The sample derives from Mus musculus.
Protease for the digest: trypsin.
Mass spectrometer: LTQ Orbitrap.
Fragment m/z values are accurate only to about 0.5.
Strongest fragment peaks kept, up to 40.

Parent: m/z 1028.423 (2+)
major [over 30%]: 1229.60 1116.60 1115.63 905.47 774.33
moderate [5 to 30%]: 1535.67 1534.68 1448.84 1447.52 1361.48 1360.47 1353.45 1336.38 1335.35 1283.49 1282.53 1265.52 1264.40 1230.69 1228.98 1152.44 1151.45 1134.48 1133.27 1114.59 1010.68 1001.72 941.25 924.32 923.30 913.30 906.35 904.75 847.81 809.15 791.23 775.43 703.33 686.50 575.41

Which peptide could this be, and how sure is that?
ETMC(cam)SSMNPIMAQC(cam)FDK(+6) (prob. 99%)

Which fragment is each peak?
m/z 575.41: y4
m/z 703.33: y5
m/z 774.33: y6
m/z 775.43: y6 isotope
m/z 809.15: b7-H2O
m/z 847.81: y14^2+
m/z 905.47: y7
m/z 906.35: y7 isotope
m/z 913.30: y15^2+ or a8
m/z 923.30: b8-H2O
m/z 941.25: b8
m/z 1115.63: y9
m/z 1116.60: y9 isotope
m/z 1151.45: b10
m/z 1229.60: y10
m/z 1230.69: y10 isotope
m/z 1264.40: b11-H2O
m/z 1282.53: b11
m/z 1283.49: b11 isotope
m/z 1353.45: b12
m/z 1360.47: y11
m/z 1361.48: y11 isotope
m/z 1447.52: y12
m/z 1534.68: y13
m/z 1535.67: y13 isotope

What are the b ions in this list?
b8, b10, b11 and b12.

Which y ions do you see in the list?
y4, y5, y6, y7, y9, y10, y11, y12, y13 and y14.